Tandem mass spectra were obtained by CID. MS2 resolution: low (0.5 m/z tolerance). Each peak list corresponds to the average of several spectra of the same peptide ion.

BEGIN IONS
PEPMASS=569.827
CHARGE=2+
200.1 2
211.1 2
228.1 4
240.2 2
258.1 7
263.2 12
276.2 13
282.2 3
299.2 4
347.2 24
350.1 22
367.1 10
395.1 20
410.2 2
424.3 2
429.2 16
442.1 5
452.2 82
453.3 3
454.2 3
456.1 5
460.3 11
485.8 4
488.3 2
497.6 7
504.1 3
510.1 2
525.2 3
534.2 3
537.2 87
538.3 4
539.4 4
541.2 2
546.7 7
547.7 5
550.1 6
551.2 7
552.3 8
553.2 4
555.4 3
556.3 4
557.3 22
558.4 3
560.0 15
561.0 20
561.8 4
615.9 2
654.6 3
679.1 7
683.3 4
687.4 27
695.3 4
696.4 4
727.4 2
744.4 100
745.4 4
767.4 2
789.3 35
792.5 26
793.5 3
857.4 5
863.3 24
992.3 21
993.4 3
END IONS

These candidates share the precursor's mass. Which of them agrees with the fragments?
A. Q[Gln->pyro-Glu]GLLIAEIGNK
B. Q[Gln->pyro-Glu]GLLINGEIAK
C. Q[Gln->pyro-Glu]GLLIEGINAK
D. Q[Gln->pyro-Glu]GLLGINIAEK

Answer: D
Matching the b and y ions to the spectrum gives 8 for A, 9 for B, 7 for C and 15 for D.

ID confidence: 0.99
Annotated peaks: 258.1 y2-18, 276.2 y2, 282.2 b3, 347.2 y3, 367.1 a4, 395.1 b4, 429.2 y8^2, 452.2 b5, 453.3 b5 isotope, 460.3 y4, 556.3 y5-18, 557.3 y5-17, 558.4 y5-17 isotope, 561.0 prec-18^2, 687.4 y6, 727.4 y7-17, 744.4 y7, 745.4 y7 isotope, 792.5 b8, 793.5 b8 isotope, 857.4 y8, 863.3 b9, 992.3 b10, 993.4 b10 isotope